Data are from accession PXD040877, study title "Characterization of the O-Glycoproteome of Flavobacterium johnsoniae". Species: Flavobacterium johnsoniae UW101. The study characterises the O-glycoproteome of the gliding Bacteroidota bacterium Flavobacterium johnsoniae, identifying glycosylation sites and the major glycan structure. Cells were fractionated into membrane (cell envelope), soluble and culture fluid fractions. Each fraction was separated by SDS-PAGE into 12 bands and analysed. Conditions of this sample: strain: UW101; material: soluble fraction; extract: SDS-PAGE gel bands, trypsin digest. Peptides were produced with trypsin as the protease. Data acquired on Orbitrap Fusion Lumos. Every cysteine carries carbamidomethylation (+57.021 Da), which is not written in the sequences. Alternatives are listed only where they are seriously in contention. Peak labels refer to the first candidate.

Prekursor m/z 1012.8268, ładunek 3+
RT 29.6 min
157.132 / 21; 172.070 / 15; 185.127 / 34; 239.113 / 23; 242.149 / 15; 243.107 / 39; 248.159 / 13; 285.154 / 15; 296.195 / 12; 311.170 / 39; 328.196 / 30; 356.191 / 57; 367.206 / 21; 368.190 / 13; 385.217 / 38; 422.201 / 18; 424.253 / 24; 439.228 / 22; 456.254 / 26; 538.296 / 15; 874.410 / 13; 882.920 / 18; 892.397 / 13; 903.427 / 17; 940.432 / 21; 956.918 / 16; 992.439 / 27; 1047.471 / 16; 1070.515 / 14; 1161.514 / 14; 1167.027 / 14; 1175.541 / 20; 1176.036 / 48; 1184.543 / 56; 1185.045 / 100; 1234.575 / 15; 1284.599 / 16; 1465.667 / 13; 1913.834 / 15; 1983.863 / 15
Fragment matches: 157.13 is a2 | 172.07 is GN internal | 185.13 is b2 | 239.11 is HT internal | 242.15 is b3 | 243.11 is AGN internal | 248.16 is y2 | 285.15 is GNI internal | 311.17 is PVN internal | 328.20 is a4 | 356.19 is b4 | 367.21 is y3-H2O | 368.19 is y3-NH3 | 385.22 is y3 | 439.23 is y4-NH3 | 456.25 is y4 | 874.41 is y15-NH3²⁺ | 882.92 is y15²⁺ | 903.43 is y8 | 940.43 is y16²⁺ | 1161.51 is y10 | 1175.54 is y20-H2O²⁺ | 1176.04 is y20-NH3²⁺ | 1184.54 is y20²⁺ | 1185.05 is y20²⁺ 13C | 1284.60 is y22²⁺
Likeliest peptide: IAGNITVPLYDDRPVNHEEGFNEAHTK
Certainty: 90%
Calculated mass: 3035.4737 Da; Precursor mass error: -5.0 ppm; Intensity explained: 77%; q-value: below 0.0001; Taxon: Flavobacterium johnsoniae; Measured neutral mass: 3035.459 Da; Stretches of unproven order: I1-A2, T6-V7, P8-D11, R13-H17, G20-E23, T26-K27